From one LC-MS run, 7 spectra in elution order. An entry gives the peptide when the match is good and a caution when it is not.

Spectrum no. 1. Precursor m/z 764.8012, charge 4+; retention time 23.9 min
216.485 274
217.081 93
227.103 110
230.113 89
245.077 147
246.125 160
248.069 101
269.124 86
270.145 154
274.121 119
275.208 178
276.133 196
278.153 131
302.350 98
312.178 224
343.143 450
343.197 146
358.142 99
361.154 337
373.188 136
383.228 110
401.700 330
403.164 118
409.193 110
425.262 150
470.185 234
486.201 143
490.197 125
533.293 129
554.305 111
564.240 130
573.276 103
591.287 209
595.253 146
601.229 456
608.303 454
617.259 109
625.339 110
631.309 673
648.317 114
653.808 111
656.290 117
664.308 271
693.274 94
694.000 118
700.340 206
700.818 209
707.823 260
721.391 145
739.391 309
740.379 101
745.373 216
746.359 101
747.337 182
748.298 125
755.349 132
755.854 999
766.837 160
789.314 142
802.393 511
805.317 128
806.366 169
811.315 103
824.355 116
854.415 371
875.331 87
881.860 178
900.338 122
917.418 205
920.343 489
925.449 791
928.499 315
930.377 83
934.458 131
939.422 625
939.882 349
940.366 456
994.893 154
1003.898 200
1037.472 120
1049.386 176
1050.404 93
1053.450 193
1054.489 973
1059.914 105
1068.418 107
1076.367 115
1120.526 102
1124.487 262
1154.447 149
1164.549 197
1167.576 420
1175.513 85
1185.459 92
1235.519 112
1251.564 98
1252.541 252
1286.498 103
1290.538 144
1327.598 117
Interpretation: MPEGADFGDEEDDDNKDEEDGPDEEKK selected as M+1 [high, 98%]
Calculated monoisotopic mass: 3054.1680 Da
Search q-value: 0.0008
Residues the ladder does not order: M1-E3, G4-A5, E11-D12, N15-K16
Fragment ions:
y2+ +KK	275.208
y4+ +EE	533.293
y5+ +D	648.317
y6+ +P	745.373
y6++	373.188
y7+ +G	802.393
y7++	401.700
y8+ +D	917.418
y10+ +EE	1175.513
y11+ +D	1290.538
y13++ +NK	766.837
y14++ +D	824.355
y15++ +D	881.860
y17++ +ED	1003.898
y18++ +E	1068.418
y20++ +GD	1154.447
b3+ +MPE	358.142
b5+ +GA	486.201
b6+ +D	601.229
b7+ +F	748.298
b8+ +G	805.317
b9+ +D	920.343
b10+ +E	1049.386
y12-H2O++	700.818
y16-H2O++	930.377
y17-H2O++	994.893
y18-NH3++	1059.914
internal PEGAD	470.185
internal PEGADF	617.259

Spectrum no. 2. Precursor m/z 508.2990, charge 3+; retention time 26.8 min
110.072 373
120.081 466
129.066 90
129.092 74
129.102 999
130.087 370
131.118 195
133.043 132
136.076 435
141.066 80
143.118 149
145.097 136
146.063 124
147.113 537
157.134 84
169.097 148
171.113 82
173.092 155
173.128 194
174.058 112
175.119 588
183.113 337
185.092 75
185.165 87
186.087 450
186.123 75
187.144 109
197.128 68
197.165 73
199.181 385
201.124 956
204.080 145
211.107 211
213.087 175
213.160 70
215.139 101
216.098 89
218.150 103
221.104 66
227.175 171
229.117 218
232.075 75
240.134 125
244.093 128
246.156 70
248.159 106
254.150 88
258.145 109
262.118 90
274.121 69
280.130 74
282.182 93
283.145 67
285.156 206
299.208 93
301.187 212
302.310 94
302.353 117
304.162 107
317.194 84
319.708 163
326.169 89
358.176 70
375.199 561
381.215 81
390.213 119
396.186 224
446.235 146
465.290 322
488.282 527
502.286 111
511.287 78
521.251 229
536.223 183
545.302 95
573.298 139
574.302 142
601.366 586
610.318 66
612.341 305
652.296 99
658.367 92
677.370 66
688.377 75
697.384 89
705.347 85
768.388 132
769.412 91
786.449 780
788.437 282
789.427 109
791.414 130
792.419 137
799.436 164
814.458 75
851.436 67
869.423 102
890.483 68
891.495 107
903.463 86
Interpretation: KGLPDLVNRPGVEK selected as M+1 [low, 55%]
Fragment ions:
y1+ +K	147.113
y7+	799.436
y11++	612.341
y13++ +GL	697.384
b2+ +KG	186.123
b3+ +L	299.208
b5+ +PD	511.287
b13++	688.377
y1-H2O+	129.102
y1-NH3+	130.087
y2-H2O+	258.145
b2-NH3+	169.097
b3-NH3+	282.182
b9-H2O++	488.282
precursor-NH3+++	502.286

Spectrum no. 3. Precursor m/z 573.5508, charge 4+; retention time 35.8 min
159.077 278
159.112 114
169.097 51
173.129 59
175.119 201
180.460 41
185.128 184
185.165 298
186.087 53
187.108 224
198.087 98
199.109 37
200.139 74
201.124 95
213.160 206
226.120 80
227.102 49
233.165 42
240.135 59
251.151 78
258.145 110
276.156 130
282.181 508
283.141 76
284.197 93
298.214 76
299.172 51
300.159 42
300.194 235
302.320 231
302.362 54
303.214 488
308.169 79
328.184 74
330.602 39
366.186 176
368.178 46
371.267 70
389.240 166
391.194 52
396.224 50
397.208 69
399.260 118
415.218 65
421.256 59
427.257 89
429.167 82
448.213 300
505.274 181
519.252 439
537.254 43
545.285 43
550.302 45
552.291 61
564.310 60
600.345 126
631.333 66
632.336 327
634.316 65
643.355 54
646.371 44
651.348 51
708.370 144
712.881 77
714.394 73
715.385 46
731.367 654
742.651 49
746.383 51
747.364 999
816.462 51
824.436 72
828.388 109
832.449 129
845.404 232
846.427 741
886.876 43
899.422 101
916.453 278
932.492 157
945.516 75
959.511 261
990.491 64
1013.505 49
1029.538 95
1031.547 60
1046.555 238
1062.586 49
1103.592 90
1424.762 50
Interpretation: ASGTEAVHLPQGLLANPESDKR selected as M+1 [fairly high, 90%]
Calculated monoisotopic mass: 2289.1713 Da
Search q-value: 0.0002
Residues the ladder does not order: A1-S2, G3-L9, P10-L13, S19-D20
Fragment ions:
y1+ +R	175.119
y2+ +K	303.214
y4+ +SD	505.274
y4+++	169.097
y5+ +E	634.316
y6+ +P	731.367
y6++	366.186
y7+ +N	845.404
y8+ +A	916.453
y9+ +L	1029.538
y13+	1424.762
y13++	712.881
b2+ +AS	159.077
b13++	631.333
y7-NH3+	828.388
y8-NH3+	899.422
b3-H2O+	198.087
b8-H2O++	368.178
b15-H2O++	714.394
internal PQG	283.141
internal GLL	284.197
internal LLA	298.214
internal QGL	299.172
internal LPQG	396.224
internal AVHL	421.256

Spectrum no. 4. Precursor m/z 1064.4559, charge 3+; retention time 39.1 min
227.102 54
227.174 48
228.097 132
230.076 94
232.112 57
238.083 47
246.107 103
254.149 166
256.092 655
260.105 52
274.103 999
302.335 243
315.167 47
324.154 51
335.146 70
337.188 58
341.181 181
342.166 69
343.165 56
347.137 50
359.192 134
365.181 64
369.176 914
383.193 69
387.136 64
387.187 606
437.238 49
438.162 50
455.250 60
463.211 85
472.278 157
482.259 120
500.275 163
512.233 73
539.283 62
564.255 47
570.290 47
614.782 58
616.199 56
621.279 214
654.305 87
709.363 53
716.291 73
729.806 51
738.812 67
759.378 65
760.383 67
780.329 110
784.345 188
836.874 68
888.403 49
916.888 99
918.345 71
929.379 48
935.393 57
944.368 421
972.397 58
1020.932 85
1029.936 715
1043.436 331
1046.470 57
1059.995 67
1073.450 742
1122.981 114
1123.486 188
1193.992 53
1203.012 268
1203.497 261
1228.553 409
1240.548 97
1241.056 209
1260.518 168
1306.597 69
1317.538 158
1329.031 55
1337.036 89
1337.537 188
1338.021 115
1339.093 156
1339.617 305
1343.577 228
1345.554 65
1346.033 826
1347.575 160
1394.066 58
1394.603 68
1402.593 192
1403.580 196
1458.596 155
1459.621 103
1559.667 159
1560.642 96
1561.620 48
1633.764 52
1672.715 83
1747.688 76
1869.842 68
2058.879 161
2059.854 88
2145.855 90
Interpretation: DGTLIGNDC[Carbamidomethyl]VSPEC[Carbamidomethyl]LTDDGKVC[Carbamidomethyl]YGTGAC[Carbamidomethyl]R selected as M+1 [high, 99%]
Calculated monoisotopic mass: 3189.3471 Da
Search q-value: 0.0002
Residues the ladder does not order: D1-T3, P12-E13, G19-K20, G26-A27, C28-R29
Fragment ions:
y2+ +C[Carbamidomethyl]R	335.146
y4+ +GA	463.211
y4++	232.112
y5+ +T	564.255
y6+ +G	621.279
y7+ +Y	784.345
y8+ +C[Carbamidomethyl]	944.368
y9+ +V	1043.436
y11+ +GK	1228.553
y11++	614.782
y12+ +D	1343.577
y13+ +D	1458.596
y13++	729.806
y14+ +T	1559.667
y14++	780.329
y15+ +L	1672.715
y15++	836.874
y16++ +C[Carbamidomethyl]	916.888
y18+ +PE	2058.879
y18++	1029.936
y19++ +S	1073.450
y20++ +V	1122.981
y21++ +C[Carbamidomethyl]	1203.012
y22++ +D	1260.518
y23++ +N	1317.538
y24++ +G	1346.033
y25++ +I	1402.593
b3+ +DGT	274.103
b4+ +L	387.187
b5+ +I	500.275
y17-H2O++	972.397
y18-H2O++	1020.932
y21-H2O++	1193.992
y24-H2O++	1337.036
y24-NH3++	1337.537
y25-NH3++	1394.066
b3-H2O+	256.092
b4-H2O+	369.176
b5-H2O+	482.259
b6-H2O+	539.283
b7-NH3+	654.305
b9-NH3+	929.379
a3+	246.107
a4+	359.192
a5+	472.278
internal PE	227.102
internal LI	227.174
internal ND	230.076
internal C[Carbamidomethyl]V	260.105
internal C[Carbamidomethyl]VS	347.137
internal PEC[Carbamidomethyl]LTD	716.291
y20++ M+1	1123.486

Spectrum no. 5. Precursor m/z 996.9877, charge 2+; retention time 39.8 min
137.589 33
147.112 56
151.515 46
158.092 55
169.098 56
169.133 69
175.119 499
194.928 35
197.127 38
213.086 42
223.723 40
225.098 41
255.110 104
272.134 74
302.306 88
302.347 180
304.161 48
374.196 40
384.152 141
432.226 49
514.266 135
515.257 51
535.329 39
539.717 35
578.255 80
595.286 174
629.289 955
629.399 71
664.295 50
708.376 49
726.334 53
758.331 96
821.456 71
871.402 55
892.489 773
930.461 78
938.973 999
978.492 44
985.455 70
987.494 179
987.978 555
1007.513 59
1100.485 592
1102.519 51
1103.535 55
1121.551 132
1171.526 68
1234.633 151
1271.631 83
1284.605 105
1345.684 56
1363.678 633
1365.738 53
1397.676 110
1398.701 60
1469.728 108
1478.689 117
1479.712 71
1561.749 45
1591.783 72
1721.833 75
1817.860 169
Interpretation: DREIDELNDALIYQER selected as M+1 [high, 99%]
Calculated monoisotopic mass: 1990.9596 Da
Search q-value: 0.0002
Residues the ladder does not order: none
Fragment ions:
y1+ +R	175.119
y2+ +E	304.161
y3+ +Q	432.226
y4+ +Y	595.286
y5+ +I	708.376
y6+ +L	821.456
y7+ +A	892.489
y8+ +D	1007.513
y9+ +N	1121.551
y10+ +L	1234.633
y11+ +E	1363.678
y12+ +D	1478.689
y13+ +I	1591.783
y15++ +RE	938.973
b2+ +DR	272.134
b4+ +EI	514.266
b5+ +D	629.289
b6+ +E	758.331
b7+ +L	871.402
b8+ +N	985.455
b9+ +D	1100.485
b10+ +A	1171.526
b11+ +L	1284.605
b12+ +I	1397.676
b15+ +YQE	1817.860
y1-NH3+	158.092
y4-NH3+	578.255
y9-H2O+	1103.535
y11-H2O+	1345.684
y15-NH3++	930.461
b2-NH3+	255.110
b3-NH3+	384.152
precursor-H2O++	987.494
precursor-NH3++	987.978

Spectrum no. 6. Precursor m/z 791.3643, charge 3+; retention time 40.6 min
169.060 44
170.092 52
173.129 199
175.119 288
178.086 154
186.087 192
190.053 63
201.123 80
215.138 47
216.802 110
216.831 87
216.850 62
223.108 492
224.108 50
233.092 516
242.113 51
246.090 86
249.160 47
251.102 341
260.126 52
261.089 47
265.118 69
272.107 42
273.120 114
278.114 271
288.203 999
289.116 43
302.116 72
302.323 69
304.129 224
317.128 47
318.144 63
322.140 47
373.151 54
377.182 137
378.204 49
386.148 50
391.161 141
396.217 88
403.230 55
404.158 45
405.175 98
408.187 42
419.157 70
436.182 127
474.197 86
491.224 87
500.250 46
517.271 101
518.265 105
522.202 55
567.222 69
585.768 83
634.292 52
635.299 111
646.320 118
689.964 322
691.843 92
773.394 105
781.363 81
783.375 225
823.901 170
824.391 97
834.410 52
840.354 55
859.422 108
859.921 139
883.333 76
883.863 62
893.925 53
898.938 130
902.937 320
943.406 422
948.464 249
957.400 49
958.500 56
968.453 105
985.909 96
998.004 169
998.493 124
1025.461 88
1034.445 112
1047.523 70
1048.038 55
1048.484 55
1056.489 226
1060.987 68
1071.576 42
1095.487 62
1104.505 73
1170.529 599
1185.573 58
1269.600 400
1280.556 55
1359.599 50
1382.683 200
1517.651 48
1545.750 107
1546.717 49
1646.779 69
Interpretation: YSANMSATYLVNIC[Carbamidomethyl]HENDIR selected as M+1 [high, 99%]
Calculated monoisotopic mass: 2370.0733 Da
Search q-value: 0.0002
Residues the ladder does not order: none
Fragment ions:
y1+ +R	175.119
y2+ +I	288.203
y3+ +D	403.230
y4+ +N	517.271
y5+ +E	646.320
y6+ +H	783.375
y7+ +C[Carbamidomethyl]	943.406
y8+ +I	1056.489
y9+ +N	1170.529
y9++	585.768
y10+ +V	1269.600
y10++	635.299
y11+ +L	1382.683
y11++	691.843
y12+ +Y	1545.750
y13+ +T	1646.779
y13++	823.901
y14++ +A	859.422
y15++ +S	902.937
y16++ +M	968.453
y18++ +AN	1060.987
y19++ +S	1104.505
b2+ +YS	251.102
b3+ +A	322.140
b4+ +N	436.182
b5+ +M	567.222
y4-NH3+	500.250
y15-H2O++	893.925
b2-H2O+	233.092
b3-H2O+	304.129
b4-NH3+	419.157
a2+	223.108
a4+	408.187
internal AN	186.087
internal SAT-H2O	242.113
internal NM	246.090
internal SAT	260.126
internal TY	265.118
internal SAN	273.120
internal ANM	317.128
internal TYL	378.204
internal SANM	404.158
y14++ M+1	859.921

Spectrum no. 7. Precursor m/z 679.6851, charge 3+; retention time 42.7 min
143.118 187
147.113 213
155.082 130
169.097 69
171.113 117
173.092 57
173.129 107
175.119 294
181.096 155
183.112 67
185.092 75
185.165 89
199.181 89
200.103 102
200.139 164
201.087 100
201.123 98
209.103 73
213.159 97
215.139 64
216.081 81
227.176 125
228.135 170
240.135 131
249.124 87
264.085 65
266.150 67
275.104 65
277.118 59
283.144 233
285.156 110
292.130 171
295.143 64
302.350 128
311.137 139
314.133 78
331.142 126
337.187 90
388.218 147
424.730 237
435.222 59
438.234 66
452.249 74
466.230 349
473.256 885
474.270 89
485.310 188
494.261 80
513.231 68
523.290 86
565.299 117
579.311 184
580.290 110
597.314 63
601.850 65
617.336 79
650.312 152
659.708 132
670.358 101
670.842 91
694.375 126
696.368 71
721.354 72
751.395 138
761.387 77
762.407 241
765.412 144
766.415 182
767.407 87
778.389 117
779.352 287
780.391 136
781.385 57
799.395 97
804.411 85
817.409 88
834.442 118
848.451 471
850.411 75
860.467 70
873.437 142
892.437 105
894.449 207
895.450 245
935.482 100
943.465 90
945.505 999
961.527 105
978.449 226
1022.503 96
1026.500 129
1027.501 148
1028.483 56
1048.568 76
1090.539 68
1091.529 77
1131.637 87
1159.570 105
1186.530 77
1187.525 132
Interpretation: GAAPSEPPAAELPPSVAAFEK selected as M+1 [fairly high, 90%]
Calculated monoisotopic mass: 2035.0262 Da
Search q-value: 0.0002
Residues the ladder does not order: G1-A3, P4-E6, P7-E11, S15-V16, A18-E20
Fragment ions:
y1+ +K	147.113
y4+ +AFE	494.261
y5+ +A	565.299
y7+ +SV	751.395
y8+ +P	848.451
y8++	424.730
y9+ +P	945.505
y9++	473.256
y15++	762.407
b3+ +GAA	200.103
b6+ +PSE	513.231
b11+	978.449
b12+ +L	1091.529
internal AAP	240.135
internal PPA	266.150
internal PSE	314.133
internal PPAA	337.187
internal PPSVA	452.249
internal PPAAE	466.230
internal PPSVAA	523.290
internal PPAAEL	579.311

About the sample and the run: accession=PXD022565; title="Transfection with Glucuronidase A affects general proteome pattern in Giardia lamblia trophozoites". Taxonomy: Giardia duodenalis assemblage B. Sample conditions: strain: WBC6; material: trophozoites; genotype: wild type (untransfected); medium: modified TYI-S-33. Enzymatic digestion was performed using trypsin. Recorded with HCD fragmentation (instrument: Q Exactive HF).